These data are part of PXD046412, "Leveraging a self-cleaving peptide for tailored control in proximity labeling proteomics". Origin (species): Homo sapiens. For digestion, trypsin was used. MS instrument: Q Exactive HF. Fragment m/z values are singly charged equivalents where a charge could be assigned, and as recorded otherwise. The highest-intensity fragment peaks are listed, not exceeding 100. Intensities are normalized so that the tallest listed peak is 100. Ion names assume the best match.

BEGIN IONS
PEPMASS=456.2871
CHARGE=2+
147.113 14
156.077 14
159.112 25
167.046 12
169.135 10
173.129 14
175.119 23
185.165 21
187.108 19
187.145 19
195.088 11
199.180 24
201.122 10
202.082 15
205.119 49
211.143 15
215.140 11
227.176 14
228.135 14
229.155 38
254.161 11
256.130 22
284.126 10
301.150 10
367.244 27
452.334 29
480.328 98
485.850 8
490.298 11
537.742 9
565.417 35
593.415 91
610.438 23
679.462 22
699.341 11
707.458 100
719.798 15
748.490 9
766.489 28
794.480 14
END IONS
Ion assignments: 707.458 b6, 480.328 b4, 593.415 b5, 205.119 y2, 565.417 a5, 452.334 a4, 766.489 a7, 367.244 b3, 199.180 int LL-CO, 679.462 a6, 187.108 y2-H2O, 211.143 int PL, 202.082 int NS, 228.135 int LN, 794.480 b7, 227.176 int LL, 254.161 b2, 301.150 y3-H2O
Proposed sequence: RPLLLNSV, high, 99%
Precursor mass error: -0.4 ppm | Backbone bonds with an ion: 6 of 7 | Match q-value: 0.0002 | Protein match: Pre-mRNA-splicing factor SYF1 (XAB2, Q9HCS7) | Protein positions: 341-348 | Precursor neutral mass: 910.560 Da | Termini: one end was not made by the enzyme | Residues the ladder does not order: R1-P2